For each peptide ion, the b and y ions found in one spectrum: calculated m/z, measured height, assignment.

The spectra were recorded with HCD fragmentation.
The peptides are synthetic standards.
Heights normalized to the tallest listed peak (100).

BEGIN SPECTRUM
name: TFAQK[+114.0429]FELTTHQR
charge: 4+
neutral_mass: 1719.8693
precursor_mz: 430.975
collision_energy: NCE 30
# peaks
"175.119","23" y1;
"220.622","31" y3²⁺;
"249.123","82" b2;
"271.146","28" y4²⁺;
"303.178","45" y2;
"320.160","12" b3;
"321.670","36" y5²⁺;
"345.682","2" b5²⁺;
"378.212","47" y6²⁺;
"419.216","2" b6²⁺;
"425.226","15" y9³⁺;
"440.236","73" y3;
"442.733","31" y7²⁺;
"448.219","10" b4;
"467.913","5" y10³⁺;
"491.592","22" y11³⁺;
"516.267","63" y8²⁺;
"540.615","7" y12³⁺;
"541.284","87" y4;
"590.803","2" b9²⁺;
"637.336","35" y9²⁺;
"641.327","1" b10²⁺;
"642.332","100" y5;
"690.357","4" b5;
"701.365","5" y10²⁺;
"736.884","4" y11²⁺;
"755.416","42" y6;
"884.458","22" y7;
"1031.527","14" y8
END SPECTRUM

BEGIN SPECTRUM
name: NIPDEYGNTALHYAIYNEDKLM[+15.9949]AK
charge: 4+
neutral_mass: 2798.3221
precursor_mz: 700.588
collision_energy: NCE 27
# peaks
"147.113","5" y1;
"218.150","3" y2;
"228.134","32" b2;
"361.199","2" y6²⁺;
"365.185","3" y3;
"478.269","3" y4;
"537.933","3" y13³⁺;
"564.274","3" y9²⁺;
"606.364","3" y5;
"620.816","2" y10²⁺;
"656.334","5" y11²⁺;
"690.010","8" y18³⁺;
"721.391","3" y6;
"737.866","7" y12²⁺;
"744.365","7" y19³⁺;
"787.379","7" y20³⁺;
"806.395","8" y13²⁺;
"825.721","8" y21³⁺;
"850.434","2" y7;
"858.072","100" y22³⁺;
"862.937","5" y14²⁺;
"898.456","5" y15²⁺;
"948.980","5" y16²⁺;
"964.477","3" y8;
"1006.001","5" y17²⁺;
"1034.512","18" y18²⁺;
"1116.044","10" y19²⁺;
"1127.540","7" y9;
"1180.565","8" y20²⁺;
"1188.553","3" b11;
"1238.078","7" y21²⁺;
"1240.624","3" y10;
"1311.661","3" y11
END SPECTRUM

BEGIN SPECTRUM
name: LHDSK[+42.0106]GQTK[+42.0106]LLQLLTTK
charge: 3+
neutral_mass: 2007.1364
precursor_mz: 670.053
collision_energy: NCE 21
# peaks
"147.113","6" y1;
"248.160","12" y2;
"349.208","44" y3;
"404.701","12" b7²⁺;
"408.763","20" y7²⁺;
"462.292","28" y4;
"540.278","92" b9²⁺;
"550.358","12" y9²⁺;
"575.376","27" y5;
"596.820","100" b10²⁺;
"600.882","12" y10²⁺;
"623.315","12" b5;
"653.362","45" b11²⁺;
"703.435","68" y6;
"717.391","37" b12²⁺;
"773.933","66" b13²⁺;
"808.395","22" b7;
"816.519","93" y7;
"830.475","46" b14²⁺;
"929.603","73" y8;
"1079.548","10" b9;
"1099.708","22" y9;
"1192.632","20" b10;
"1200.756","7" y10
END SPECTRUM

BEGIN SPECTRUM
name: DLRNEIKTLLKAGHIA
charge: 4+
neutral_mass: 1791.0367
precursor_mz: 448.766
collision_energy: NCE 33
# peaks
"203.139","25" y2;
"229.118","4" b2;
"234.632","5" y5²⁺;
"250.135","2" b4²⁺;
"298.679","8" y6²⁺;
"314.656","12" b5²⁺;
"340.198","12" y3;
"355.221","3" y7²⁺;
"385.219","8" b3;
"388.920","7" y11³⁺;
"397.219","19" y4;
"411.763","4" y8²⁺;
"435.246","4" b7²⁺;
"462.287","9" y9²⁺;
"465.949","2" b12³⁺;
"468.257","52" y5;
"484.956","2" b13³⁺;
"485.769","37" b8²⁺;
"499.262","17" b4;
"521.982","14" y14³⁺;
"526.335","17" y10²⁺;
"530.642","69" b14³⁺;
"542.311","26" b9²⁺;
"559.677","2" y15³⁺;
"568.337","3" b15³⁺;
"582.877","1" y11²⁺;
"596.352","25" y6;
"598.854","4" b10²⁺;
"628.305","100" b5;
"662.901","2" b11²⁺;
"709.436","9" y7;
"726.930","2" b13²⁺;
"741.389","61" b6;
"795.460","2" b14²⁺;
"822.520","4" y8;
"869.484","29" b7;
"923.567","4" y9;
"970.532","1" b8;
"1083.616","1" b9
END SPECTRUM

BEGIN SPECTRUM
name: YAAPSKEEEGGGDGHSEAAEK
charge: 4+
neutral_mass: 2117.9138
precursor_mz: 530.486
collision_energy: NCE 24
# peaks
"147.113","2" y1;
"235.108","39" b2;
"306.145","12" b3;
"414.696","5" y8²⁺;
"472.209","8" y9²⁺;
"529.231","2" y11²⁺;
"543.904","2" y16³⁺;
"557.742","6" y12²⁺;
"572.915","4" y17³⁺;
"605.266","90" y18³⁺;
"622.263","3" y13²⁺;
"628.945","100" y19³⁺;
"634.304","2" y6;
"652.624","26" y20³⁺;
"686.784","1" y14²⁺;
"751.305","2" y15²⁺;
"771.363","1" y7;
"815.353","1" y16²⁺;
"858.869","2" y17²⁺
END SPECTRUM

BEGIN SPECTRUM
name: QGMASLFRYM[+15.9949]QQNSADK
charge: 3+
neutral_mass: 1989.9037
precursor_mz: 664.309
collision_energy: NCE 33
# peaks
"147.113","64" y1;
"186.087","30" b2;
"262.140","51" y2;
"317.128","22" b3;
"333.177","19" y3;
"420.209","19" y4;
"534.252","21" y5;
"588.281","3" b6;
"628.788","22" y10²⁺;
"662.310","10" y6;
"702.322","57" y11²⁺;
"758.864","54" y12²⁺;
"790.369","13" y7;
"802.380","100" y13²⁺;
"837.899","67" y14²⁺;
"903.419","25" y15²⁺;
"922.906","6" b16²⁺;
"931.930","19" y16²⁺;
"1100.468","4" y9;
"1256.569","3" y10;
"1457.666","3" b12
END SPECTRUM

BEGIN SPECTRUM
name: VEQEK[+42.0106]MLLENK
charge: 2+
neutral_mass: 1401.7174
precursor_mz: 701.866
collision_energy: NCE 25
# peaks
"147.113","11" y1;
"229.118","51" b2;
"261.156","49" y2;
"357.177","26" b3;
"390.198","60" y3;
"459.260","2" y7²⁺;
"486.219","12" b4;
"503.282","70" y4;
"587.810","100" y9²⁺;
"616.366","43" y5;
"652.332","17" y10²⁺;
"656.325","22" b5;
"747.407","63" y6;
"787.365","21" b6;
"900.450","31" b7;
"917.512","46" y7;
"1013.534","26" b8;
"1046.555","62" y8;
"1142.576","14" b9;
"1174.614","62" y9;
"1256.619","4" b10;
"1303.656","7" y10
END SPECTRUM

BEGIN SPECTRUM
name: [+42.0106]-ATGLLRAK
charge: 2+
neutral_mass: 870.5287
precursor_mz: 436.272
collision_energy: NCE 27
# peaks
"147.113","4" y1;
"215.103","9" b2;
"218.150","4" y2;
"272.124","18" b3;
"300.713","5" y5²⁺;
"329.224","21" y6²⁺;
"374.251","11" y3;
"379.748","100" y7²⁺;
"385.208","7" b4;
"487.335","39" y4;
"600.419","17" y5;
"654.393","4" b6;
"657.441","47" y6;
"725.430","5" b7;
"758.488","15" y7
END SPECTRUM

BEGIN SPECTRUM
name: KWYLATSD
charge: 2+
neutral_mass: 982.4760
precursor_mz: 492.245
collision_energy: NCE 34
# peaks
"134.045","51" y1;
"221.077","100" y2;
"315.182","6" b2;
"322.124","10" y3;
"382.211","2" b6²⁺;
"393.162","2" y4;
"478.245","14" b3;
"591.329","21" b4;
"662.366","21" b5;
"763.414","9" b6;
"850.446","2" b7
END SPECTRUM

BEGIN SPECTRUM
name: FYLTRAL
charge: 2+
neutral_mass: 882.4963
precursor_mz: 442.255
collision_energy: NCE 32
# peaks
"132.102","2" y1;
"311.139","7" b2;
"359.240","2" y3;
"460.288","33" y4;
"573.372","100" y5;
"736.435","35" y6
END SPECTRUM

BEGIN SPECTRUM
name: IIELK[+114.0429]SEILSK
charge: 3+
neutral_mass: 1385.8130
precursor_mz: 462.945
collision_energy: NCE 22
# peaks
"147.113","5" y1;
"227.175","50" b2;
"230.660","1" y4²⁺;
"234.145","13" y2;
"338.697","3" y6²⁺;
"347.229","19" y3;
"356.218","27" b3;
"399.740","2" b6²⁺;
"459.766","26" y7²⁺;
"464.261","5" b7²⁺;
"469.302","6" b4;
"516.308","28" y8²⁺;
"520.803","3" b8²⁺;
"580.830","100" y9²⁺;
"589.356","10" y5;
"637.372","81" y10²⁺;
"676.388","45" y6;
"711.440","3" b5;
"918.525","6" y7;
"927.515","6" b7;
"1031.609","3" y8;
"1040.599","2" b8
END SPECTRUM